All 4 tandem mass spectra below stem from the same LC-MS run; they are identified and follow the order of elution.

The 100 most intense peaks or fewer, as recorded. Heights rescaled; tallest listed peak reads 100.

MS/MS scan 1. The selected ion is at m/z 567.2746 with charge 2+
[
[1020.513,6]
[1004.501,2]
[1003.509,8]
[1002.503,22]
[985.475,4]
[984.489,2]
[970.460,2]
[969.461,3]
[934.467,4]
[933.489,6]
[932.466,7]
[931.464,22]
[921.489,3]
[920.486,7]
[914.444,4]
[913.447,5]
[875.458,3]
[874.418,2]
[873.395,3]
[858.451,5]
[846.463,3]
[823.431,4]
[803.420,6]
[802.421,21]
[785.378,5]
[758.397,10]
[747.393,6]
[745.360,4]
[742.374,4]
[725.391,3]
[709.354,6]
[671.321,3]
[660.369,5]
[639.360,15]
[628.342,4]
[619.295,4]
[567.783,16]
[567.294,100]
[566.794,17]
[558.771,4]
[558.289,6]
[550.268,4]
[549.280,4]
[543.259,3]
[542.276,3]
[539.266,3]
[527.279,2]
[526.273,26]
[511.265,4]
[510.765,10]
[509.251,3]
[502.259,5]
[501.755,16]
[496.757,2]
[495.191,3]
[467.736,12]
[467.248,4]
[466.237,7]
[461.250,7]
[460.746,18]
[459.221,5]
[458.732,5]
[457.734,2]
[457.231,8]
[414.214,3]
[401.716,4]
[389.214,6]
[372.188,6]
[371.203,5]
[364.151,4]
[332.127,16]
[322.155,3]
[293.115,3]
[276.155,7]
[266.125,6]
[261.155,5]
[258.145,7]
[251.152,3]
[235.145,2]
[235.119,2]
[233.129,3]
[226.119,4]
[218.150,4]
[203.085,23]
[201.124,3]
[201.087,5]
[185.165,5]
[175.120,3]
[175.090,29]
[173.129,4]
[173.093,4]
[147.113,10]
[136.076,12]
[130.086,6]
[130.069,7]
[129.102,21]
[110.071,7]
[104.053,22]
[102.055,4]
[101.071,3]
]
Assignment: MAEYLHQNK
Chance of being right: 99%
Molecular formula: C49H76N14O15S; Theoretical neutral mass: 1132.5335 Da; Protein match: Cys/Met metabolism pyridoxal-phosphate-dependent protein (Celly_3145, F0RE07); Location: 262-270
Peaks accounted for: Imm-Q (101.071) | Imm-E (102.055) | Imm-M (104.053) | Imm-H (110.071) | y1-H2O (129.102) | y1-NH3 (130.086) | Imm-Y (136.076) | y1 (147.113) | int AE-CO (173.093) | a2 (175.090) | int AE (201.087) | b2 (203.085) | int LH (251.152) | y2 (261.155) | int HQ (266.125) | int EY (293.115) | b3 (332.127) | int AEY (364.151) | y3-H2O (371.203) | y3-NH3 (372.188) | y3 (389.214) | y6++ (401.716) | int YLH (414.214) | y7-H2O++ (457.231) | y7-H2O++ isotope (457.734) | y7++ (466.237) | b4 (495.191) | y8++ (501.755) | y8++ isotope (502.259) | y4-NH3 (509.251) | y4 (526.273) | y4 isotope (527.279) | int YLHQ (542.276) | int EYLH (543.259) | y5 (639.360) | y6 (802.421) | y6 isotope (803.420) | b7 (873.395) | y7-H2O (913.447) | y7-H2O isotope (914.444) | y7 (931.464) | y7 isotope (932.466) | y8-H2O (984.489) | y8-NH3 (985.475) | y8 (1002.503) | y8 isotope (1003.509)
Likely co-fragmented peptide: ISSVKLDDEK [z=2] - b2 (201.124) | y2 (276.155) | y5 (619.295) | y6 (747.393) | y7 (846.463) | y8 (933.489)

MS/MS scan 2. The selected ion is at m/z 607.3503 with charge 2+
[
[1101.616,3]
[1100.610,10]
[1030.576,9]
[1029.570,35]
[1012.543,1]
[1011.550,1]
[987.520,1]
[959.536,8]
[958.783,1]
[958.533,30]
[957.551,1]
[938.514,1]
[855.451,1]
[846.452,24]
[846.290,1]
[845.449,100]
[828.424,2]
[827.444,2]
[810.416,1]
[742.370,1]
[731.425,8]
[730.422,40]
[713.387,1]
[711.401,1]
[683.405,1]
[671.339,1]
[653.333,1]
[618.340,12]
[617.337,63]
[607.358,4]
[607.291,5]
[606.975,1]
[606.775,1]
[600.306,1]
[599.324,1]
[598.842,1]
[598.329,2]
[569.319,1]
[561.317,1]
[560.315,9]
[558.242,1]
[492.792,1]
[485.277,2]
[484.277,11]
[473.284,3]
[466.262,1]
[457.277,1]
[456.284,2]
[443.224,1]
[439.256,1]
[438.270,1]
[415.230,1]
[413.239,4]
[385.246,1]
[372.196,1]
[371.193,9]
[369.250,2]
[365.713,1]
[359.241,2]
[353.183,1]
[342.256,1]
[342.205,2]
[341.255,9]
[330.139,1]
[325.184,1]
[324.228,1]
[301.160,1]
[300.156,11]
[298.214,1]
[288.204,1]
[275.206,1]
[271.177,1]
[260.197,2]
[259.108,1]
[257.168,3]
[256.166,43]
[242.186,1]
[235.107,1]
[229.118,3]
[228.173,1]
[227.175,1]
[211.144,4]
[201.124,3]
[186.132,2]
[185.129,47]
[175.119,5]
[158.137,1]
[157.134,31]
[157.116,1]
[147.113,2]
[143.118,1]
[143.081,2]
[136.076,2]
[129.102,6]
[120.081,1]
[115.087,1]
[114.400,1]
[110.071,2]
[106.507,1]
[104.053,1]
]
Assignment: LAAIDIGSNAIR
Chance of being right: 99%
Molecular formula: C52H92N16O17; Theoretical neutral mass: 1212.6826 Da; Protein match: Ppx/GppA phosphatase (Celly_2568, F0RIP1); Location: 6-17
Peaks accounted for: int AA-CO (115.087) | int AA (143.081) | a2 (157.134) | a2 isotope (158.137) | y1 (175.119) | b2 (185.129) | b2 isotope (186.132) | int ID-CO (201.124) | a3 (228.173) | int ID (229.118) | b3 (256.166) | b3 isotope (257.168) | y2-NH3 (271.177) | y2 (288.204) | int AID (300.156) | int AID isotope (301.160) | int GSNA (330.139) | a4 (341.255) | int IDI (342.205) | a4 isotope (342.256) | y3 (359.241) | y7++ (365.713) | b4 (369.250) | int AAID (371.193) | int AAID isotope (372.196) | int AIDI (413.239) | a5 (456.284) | b5-H2O (466.262) | y4 (473.284) | b5 (484.277) | b5 isotope (485.277) | y5 (560.315) | y5 isotope (561.317) | prec-NH3++ (598.842) | y6-H2O (599.324) | y6-NH3 (600.306) | y6 (617.337) | y6 isotope (618.340) | y7 (730.422) | y7 isotope (731.425) | y8-H2O (827.444) | y8-NH3 (828.424) | y8 (845.449) | y8 isotope (846.452) | b9 (855.451) | y9 (958.533) | y9 isotope (959.536) | y10-NH3 (1012.543) | y10 (1029.570) | y10 isotope (1030.576) | y11 (1100.610) | y11 isotope (1101.616)

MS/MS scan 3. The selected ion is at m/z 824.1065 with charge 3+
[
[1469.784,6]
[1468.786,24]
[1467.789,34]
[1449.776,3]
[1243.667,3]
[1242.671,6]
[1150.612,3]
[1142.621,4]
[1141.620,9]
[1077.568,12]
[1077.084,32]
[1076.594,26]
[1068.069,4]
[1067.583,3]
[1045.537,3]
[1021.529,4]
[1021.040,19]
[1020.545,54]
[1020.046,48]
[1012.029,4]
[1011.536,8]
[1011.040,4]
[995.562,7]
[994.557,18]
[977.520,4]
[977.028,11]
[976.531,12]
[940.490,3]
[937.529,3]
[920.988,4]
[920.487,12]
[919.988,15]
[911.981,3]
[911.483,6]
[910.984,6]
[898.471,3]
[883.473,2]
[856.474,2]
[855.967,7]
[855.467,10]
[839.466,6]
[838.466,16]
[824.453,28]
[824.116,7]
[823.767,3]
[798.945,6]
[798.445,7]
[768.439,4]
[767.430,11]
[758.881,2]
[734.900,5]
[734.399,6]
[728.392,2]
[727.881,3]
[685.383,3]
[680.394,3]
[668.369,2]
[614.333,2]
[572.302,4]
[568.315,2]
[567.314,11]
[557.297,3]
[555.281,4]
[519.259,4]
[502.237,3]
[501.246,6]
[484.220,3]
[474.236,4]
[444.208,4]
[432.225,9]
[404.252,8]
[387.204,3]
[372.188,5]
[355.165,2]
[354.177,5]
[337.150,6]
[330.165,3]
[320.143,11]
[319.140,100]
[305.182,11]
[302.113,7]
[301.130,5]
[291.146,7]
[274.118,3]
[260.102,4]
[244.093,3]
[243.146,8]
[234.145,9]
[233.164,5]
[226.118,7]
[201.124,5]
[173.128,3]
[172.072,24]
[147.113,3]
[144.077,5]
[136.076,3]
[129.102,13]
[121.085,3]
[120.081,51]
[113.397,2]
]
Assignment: NGFISIENKPQTFGVASIYVASK
Chance of being right: 99%
Molecular formula: C113H176N28O34; Theoretical neutral mass: 2469.2904 Da; Protein match: Demethylmenaquinone methyltransferase (menG, F0RB79); Location: 220-242
Peaks accounted for: Imm-F (120.081) | Imm-F isotope (121.085) | y1-H2O (129.102) | Imm-Y (136.076) | a2 (144.077) | y1 (147.113) | b2 (172.072) | int IS-CO (173.128) | int IS (201.124) | int PQ (226.118) | y2 (234.145) | int NK (243.146) | int EN (244.093) | a3 (291.146) | b3-H2O (301.130) | b3-NH3 (302.113) | y3 (305.182) | b3 (319.140) | b3 isotope (320.143) | int SIE (330.165) | int ENK-H2O (354.177) | int ENK (372.188) | y4 (404.252) | b4 (432.225) | int SIEN (444.208) | int PQTF (474.236) | b5-H2O (501.246) | b5-NH3 (502.237) | b5 (519.259) | y5 (567.314) | y5 isotope (568.315) | b6-H2O (614.333) | y6 (680.394) | y14++ (734.399) | y14++ isotope (734.900) | b14-NH3++ (758.881) | y7 (767.430) | y7 isotope (768.439) | y15++ (798.445) | y15++ isotope (798.945) | y8 (838.466) | y8 isotope (839.466) | y16++ (855.467) | y16++ isotope (855.967) | y16++ 2nd isotope (856.474) | y17-H2O++ (910.984) | y17-H2O++ isotope (911.483) | y17-H2O++ 2nd isotope (911.981) | y17++ (919.988) | y17++ isotope (920.487) | y17++ 2nd isotope (920.988) | y9 (937.529) | y18++ (976.531) | y18++ isotope (977.028) | y10 (994.557) | y10 isotope (995.562) | y19-H2O++ (1011.040) | y19-NH3++ (1011.536) | y19-NH3++ isotope (1012.029) | y19++ (1020.046) | y19++ isotope (1020.545) | y19++ 2nd isotope (1021.040) | y20-H2O++ (1067.583) | y20-NH3++ (1068.069) | y20++ (1076.594) | y11 (1141.620) | y11 isotope (1142.621) | y12 (1242.671) | y12 isotope (1243.667) | y14-H2O (1449.776) | y14 (1467.789) | y14 isotope (1468.786) | y14 2nd isotope (1469.784)

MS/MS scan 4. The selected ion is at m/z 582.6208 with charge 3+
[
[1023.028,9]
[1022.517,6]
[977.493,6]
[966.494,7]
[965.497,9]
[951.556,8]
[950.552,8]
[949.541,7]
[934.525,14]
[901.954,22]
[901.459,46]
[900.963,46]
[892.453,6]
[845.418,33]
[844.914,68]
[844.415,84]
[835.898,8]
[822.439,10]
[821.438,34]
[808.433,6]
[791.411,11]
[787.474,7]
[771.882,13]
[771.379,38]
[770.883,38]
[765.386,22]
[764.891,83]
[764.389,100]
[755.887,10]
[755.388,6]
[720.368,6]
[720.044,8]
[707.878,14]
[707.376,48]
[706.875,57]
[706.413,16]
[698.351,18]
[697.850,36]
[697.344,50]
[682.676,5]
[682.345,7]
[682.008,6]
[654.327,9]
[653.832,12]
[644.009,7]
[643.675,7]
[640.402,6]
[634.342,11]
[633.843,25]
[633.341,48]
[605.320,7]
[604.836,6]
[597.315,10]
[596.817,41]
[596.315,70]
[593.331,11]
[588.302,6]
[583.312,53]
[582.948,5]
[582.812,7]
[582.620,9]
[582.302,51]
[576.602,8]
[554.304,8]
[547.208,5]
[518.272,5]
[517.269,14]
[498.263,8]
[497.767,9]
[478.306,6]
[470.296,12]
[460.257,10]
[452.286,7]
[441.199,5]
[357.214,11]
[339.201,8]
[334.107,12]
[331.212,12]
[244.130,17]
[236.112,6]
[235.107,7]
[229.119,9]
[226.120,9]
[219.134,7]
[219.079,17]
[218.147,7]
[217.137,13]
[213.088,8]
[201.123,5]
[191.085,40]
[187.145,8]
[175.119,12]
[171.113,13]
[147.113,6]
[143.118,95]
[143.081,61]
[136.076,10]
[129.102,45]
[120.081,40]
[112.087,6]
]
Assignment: SMDFGTLWGGISYRR
Chance of being right: 99%
Molecular formula: C78H116N22O22S; Theoretical neutral mass: 1744.8355 Da; Protein match: Putative membrane protein (Celly_1899, F0RCM5); Location: 248-262
Peaks accounted for: Imm-R-NH3 (112.087) | Imm-F (120.081) | Imm-Y (136.076) | y1 (175.119) | a2 (191.085) | b2 (219.079) | b3 (334.107) | y8++ (497.767) | y9++ (554.304) | prec+++ (582.620) | y10-NH3++ (596.315) | y10-NH3++ isotope (596.817) | y10-NH3++ 2nd isotope (597.315) | y10++ (604.836) | y11++ (633.341) | y11++ isotope (633.843) | y11++ 2nd isotope (634.342) | y12++ (706.875) | y12++ isotope (707.376) | y12++ 2nd isotope (707.878) | y13-H2O++ (755.388) | y13-H2O++ isotope (755.887) | y13++ (764.389) | y13++ isotope (764.891) | y13++ 2nd isotope (765.386) | y7-NH3 (791.411) | y8-NH3 (977.493)
Likely co-fragmented peptide: GIIDKLFFSDQRYNLGEVGR [z=4] - b2 (171.113) | y3 (331.212) | y5 (517.269) | b6 (640.402) | b7 (787.474)

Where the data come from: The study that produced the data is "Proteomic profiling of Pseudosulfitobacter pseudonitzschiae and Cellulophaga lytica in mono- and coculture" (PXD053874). The study's record names Cellulophaga lytica and Pseudosulfitobacter pseudonitzschiae. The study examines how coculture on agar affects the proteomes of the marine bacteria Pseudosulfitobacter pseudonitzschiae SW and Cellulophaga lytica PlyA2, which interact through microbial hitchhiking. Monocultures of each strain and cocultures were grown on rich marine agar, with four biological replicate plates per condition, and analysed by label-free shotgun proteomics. Sample conditions: material: cells from agar colonies; medium: RMAR agar (1.2% agar). The protease here was trypsin. Fragment spectra were generated by HCD and measured on Orbitrap Exploris 480.